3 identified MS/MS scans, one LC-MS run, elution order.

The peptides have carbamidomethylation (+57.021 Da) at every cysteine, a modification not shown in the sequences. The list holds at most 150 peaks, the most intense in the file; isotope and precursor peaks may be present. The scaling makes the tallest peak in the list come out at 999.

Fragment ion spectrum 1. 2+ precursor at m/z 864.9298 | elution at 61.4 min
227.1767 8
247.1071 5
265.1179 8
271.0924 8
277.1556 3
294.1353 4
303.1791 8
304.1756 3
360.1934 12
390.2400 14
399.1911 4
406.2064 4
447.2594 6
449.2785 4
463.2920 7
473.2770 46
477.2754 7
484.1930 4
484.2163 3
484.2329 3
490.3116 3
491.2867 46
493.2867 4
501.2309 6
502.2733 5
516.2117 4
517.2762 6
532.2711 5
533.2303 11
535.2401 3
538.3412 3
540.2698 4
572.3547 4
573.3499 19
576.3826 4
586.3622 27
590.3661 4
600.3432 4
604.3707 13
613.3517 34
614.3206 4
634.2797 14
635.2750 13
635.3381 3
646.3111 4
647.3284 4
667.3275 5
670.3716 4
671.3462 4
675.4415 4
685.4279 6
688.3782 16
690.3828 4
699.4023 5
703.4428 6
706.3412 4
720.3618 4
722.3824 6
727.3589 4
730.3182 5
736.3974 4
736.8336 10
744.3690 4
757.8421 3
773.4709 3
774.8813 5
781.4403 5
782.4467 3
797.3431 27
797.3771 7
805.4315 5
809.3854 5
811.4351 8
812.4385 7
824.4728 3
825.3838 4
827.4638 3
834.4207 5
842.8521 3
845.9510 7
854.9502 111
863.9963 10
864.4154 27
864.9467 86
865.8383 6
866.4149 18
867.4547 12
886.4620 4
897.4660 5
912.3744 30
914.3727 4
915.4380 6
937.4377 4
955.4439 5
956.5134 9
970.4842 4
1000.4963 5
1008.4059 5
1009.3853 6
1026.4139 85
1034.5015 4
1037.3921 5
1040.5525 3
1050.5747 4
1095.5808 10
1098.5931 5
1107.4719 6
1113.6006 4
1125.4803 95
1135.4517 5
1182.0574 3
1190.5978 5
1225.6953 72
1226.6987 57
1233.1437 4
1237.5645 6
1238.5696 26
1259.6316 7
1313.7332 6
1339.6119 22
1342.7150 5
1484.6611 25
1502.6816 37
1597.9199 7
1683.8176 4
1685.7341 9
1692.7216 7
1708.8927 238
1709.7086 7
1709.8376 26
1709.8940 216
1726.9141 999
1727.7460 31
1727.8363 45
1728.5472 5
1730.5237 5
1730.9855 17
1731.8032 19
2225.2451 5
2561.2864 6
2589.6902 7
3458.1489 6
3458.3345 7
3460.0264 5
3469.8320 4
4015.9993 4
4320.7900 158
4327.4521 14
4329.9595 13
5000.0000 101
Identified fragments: 227.1767 [b2], 303.1791 [y2], 390.2400 [b3], 463.2920 [a4], 473.2770 [b4-H2O], 491.2867 [b4], 516.2117 [y4-NH3], 533.2303 [y4], 634.2797 [y5], 797.3431 [y6], 1095.5808 [b9], 1238.5696 [y10], 1339.6119 [y11], 1484.6611 [y12-H2O], 1502.6816 [y12]
Putative IDs:
  LIYTVVNEYTDDQR (high)

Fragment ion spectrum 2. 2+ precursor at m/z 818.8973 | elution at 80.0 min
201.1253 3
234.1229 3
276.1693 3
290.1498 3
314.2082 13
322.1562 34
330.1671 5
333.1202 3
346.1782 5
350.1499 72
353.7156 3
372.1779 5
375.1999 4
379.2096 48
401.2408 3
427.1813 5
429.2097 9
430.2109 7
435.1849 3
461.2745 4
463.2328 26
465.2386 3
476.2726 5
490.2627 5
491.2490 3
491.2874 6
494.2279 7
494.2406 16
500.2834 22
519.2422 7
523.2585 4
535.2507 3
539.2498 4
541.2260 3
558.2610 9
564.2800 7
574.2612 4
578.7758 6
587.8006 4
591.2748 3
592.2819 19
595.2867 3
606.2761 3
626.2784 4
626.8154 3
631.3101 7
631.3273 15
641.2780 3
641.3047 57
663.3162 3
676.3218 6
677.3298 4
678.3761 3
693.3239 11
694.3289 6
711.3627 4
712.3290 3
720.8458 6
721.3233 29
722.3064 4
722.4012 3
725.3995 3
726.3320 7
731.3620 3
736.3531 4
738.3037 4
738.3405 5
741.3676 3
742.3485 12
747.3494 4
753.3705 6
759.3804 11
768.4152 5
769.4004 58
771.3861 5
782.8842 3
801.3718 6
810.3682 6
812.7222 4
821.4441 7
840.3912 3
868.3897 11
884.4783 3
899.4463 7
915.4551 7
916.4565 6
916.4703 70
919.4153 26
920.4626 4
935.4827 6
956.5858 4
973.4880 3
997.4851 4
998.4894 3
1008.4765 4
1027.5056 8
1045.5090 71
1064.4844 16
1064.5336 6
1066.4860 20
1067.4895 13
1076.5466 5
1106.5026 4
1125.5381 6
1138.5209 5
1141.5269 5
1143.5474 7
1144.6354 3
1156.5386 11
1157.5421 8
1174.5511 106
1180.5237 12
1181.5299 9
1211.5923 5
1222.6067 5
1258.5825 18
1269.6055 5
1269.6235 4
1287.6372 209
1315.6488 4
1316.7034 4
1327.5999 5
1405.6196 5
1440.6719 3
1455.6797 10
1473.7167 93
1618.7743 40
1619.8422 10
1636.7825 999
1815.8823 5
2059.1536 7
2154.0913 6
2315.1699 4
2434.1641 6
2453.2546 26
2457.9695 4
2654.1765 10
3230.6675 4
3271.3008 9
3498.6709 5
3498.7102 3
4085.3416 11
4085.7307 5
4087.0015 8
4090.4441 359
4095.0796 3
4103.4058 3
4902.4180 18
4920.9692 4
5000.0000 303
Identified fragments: 322.1562 [a2], 350.1499 [b2], 372.1779 [int LEE], 379.2096 [y3], 463.2328 [b3], 494.2406 [y4], 519.2422 [int LEEF], 523.2585 [y8++], 558.2610 [int WLEE], 564.2800 [a4], 574.2612 [b4-H2O], 578.7758 [y9-H2O++], 592.2819 [b4], 641.3047 [y5], 693.3239 [a5], 694.3289 [a5 13C], 721.3233 [b5], 769.4004 [y6], 840.3912 [a6], 868.3897 [b6], 899.4463 [y7-NH3], 916.4703 [y7], 1027.5056 [y8-H2O], 1045.5090 [y8], 1125.5381 [b8-H2O], 1143.5474 [b8], 1156.5386 [y9-H2O], 1157.5421 [y9-H2O 13C], 1174.5511 [y9], 1258.5825 [b9], 1269.6235 [y10-H2O], 1287.6372 [y10], 1473.7167 [y11], 1636.7825 [parent]
Putative IDs:
  YWLEEFKFDGFR (very high)

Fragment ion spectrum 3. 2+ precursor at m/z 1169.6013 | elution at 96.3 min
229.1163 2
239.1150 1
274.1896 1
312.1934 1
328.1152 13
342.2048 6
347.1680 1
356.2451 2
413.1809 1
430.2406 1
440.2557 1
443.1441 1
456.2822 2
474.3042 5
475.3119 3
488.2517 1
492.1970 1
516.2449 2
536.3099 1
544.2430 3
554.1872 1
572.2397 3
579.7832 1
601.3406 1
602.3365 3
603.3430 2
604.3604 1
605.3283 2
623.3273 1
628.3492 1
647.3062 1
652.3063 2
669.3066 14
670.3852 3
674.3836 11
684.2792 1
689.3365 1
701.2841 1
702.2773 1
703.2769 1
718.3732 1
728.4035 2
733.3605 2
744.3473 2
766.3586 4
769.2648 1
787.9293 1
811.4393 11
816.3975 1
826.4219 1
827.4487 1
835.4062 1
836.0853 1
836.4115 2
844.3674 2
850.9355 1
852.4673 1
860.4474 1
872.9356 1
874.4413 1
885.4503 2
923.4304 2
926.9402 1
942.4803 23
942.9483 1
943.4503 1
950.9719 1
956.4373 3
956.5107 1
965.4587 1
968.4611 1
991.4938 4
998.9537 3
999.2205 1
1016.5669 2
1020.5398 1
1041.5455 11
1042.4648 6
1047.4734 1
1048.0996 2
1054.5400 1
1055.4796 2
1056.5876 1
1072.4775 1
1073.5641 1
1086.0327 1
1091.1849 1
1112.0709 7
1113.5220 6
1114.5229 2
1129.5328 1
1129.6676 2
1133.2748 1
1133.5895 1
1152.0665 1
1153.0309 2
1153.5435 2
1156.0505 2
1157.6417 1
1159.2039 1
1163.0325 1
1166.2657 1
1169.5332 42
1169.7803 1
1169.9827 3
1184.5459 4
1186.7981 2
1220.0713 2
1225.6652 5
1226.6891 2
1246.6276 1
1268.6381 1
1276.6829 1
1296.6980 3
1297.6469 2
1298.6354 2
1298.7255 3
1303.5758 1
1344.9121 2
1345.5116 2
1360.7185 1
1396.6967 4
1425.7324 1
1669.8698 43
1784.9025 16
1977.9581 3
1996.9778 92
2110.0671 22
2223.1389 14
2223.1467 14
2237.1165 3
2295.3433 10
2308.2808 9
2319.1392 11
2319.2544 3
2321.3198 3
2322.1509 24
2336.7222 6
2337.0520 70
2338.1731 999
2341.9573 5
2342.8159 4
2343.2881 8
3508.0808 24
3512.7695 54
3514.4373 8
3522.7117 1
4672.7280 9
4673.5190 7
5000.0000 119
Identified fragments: 229.1163 [b2], 274.1896 [y2], 342.2048 [b3], 474.3042 [y4], 475.3119 [y4 13C], 669.3066 [b6], 674.3836 [y6], 766.3586 [b7], 811.4393 [y7], 942.4803 [y8], 1041.5455 [y9], 1042.4648 [b9], 1112.0709 [y20++], 1113.5220 [b10], 1114.5229 [b10 13C], 1184.5459 [b11], 1225.6652 [y11], 1296.6980 [y12], 1396.6967 [b13], 1425.7324 [y13], 1669.8698 [y15], 1784.9025 [y16], 1996.9778 [y18], 2110.0671 [y19], 2223.1467 [y20], 2338.1731 [parent]
Putative IDs:
  DLLPDDPFEAALVMHAESLVR (high)

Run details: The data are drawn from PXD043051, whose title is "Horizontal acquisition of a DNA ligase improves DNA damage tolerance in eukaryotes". The specimen is from Adineta vaga. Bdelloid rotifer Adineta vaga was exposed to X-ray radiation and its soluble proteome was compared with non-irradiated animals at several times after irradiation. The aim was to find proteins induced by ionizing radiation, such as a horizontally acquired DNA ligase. Sample details: material: whole animal soluble protein extract. Digestion was done with trypsin. Acquired on timsTOF Pro.